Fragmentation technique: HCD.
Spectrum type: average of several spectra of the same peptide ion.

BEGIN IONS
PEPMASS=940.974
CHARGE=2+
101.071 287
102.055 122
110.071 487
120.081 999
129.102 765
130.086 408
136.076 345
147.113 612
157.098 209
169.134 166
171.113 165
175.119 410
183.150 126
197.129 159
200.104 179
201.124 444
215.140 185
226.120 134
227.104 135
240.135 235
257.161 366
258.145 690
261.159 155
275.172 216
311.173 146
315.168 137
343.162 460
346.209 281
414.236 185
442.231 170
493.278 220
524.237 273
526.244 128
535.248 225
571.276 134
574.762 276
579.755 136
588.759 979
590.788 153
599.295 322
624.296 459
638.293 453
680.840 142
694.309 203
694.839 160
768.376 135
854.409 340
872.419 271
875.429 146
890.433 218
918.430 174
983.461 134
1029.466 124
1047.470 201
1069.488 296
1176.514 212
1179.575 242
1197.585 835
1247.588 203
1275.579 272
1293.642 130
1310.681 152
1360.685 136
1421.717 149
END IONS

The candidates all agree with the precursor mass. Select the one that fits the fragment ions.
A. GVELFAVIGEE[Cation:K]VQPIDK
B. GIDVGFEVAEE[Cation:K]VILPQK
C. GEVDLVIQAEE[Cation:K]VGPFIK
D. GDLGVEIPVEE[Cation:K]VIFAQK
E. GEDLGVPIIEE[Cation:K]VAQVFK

The peptide is GDLGVEIPVEE[Cation:K]VIFAQK (D).

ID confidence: 0.99
Assigned peaks: 147.113: y1 | 275.172: y2 | 346.209: y3 | 493.278: y4 | 872.419: y7 | 1197.585: y10 | 599.295: y10 2+ | 1310.681: y11 | 343.162: b4 | 442.231: b5 | 571.276: b6 | 1176.514: b11 | 1275.579: b12 | 129.102: y1-H2O | 130.086: y1-NH3 | 257.161: y2-H2O | 854.409: y7-H2O | 983.461: y8-H2O | 1179.575: y10-H2O | 590.788: y10-NH3 2+ | 1293.642: y11-NH3 | 1421.717: y12-H2O | 258.145: a3 | 315.168: a4 | 414.236: a5 | 1247.588: a12 | 157.098: internal GV | 169.134: internal PV-CO | 171.113: internal LG | 197.129: internal PV | 200.104: internal AQ | 261.159: internal IF | 101.071: imm(Q) | 102.055: imm(E) | 120.081: imm(F)